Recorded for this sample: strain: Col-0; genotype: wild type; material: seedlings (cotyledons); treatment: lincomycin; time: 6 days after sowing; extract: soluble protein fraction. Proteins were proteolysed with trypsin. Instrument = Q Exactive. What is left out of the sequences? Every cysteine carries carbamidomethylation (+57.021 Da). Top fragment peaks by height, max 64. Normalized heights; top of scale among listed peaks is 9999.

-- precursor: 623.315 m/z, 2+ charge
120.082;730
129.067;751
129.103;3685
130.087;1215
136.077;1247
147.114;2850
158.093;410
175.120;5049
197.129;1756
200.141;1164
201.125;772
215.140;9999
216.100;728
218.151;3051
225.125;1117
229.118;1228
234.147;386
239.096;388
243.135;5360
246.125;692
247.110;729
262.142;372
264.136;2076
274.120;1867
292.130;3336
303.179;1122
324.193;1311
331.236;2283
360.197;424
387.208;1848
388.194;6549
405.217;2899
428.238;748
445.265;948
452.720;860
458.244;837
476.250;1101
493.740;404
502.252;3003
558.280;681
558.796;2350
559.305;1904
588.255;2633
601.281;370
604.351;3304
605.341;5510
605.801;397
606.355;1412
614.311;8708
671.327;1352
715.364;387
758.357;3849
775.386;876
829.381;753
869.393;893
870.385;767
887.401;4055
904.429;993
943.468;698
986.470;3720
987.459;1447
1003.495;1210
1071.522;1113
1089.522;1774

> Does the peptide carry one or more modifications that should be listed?
Nope.

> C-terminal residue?
That is arginine (R).

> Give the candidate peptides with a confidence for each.
EIVESNENRR
Confidence: 0.99

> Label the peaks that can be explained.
{"158.093": "y1-NH3", "175.120": "y1", "201.125": "int. VE-CO", "215.140": "a2", "225.125": "b2-H2O", "229.118": "int. VE", "243.135": "b2", "324.193": "b3-H2O", "388.194": "y6^2", "428.238": "y3-NH3", "445.265": "y3", "452.720": "y7^2", "493.740": "y8-NH3^2", "502.252": "y8^2", "558.280": "b5", "558.796": "y9^2", "614.311": "prec-H2O^2", "671.327": "y5-NH3", "758.357": "y6-NH3", "775.386": "y6", "887.401": "y7-NH3", "904.429": "y7", "986.470": "y8-NH3", "1003.495": "y8", "1071.522": "b9"}

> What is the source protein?
Histidine--tRNA ligase, cytoplasmic (At3g02760, F4IYF8), residues 435 to 444 (other genes whose proteins hold it: 3).

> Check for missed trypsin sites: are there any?
1: after R9.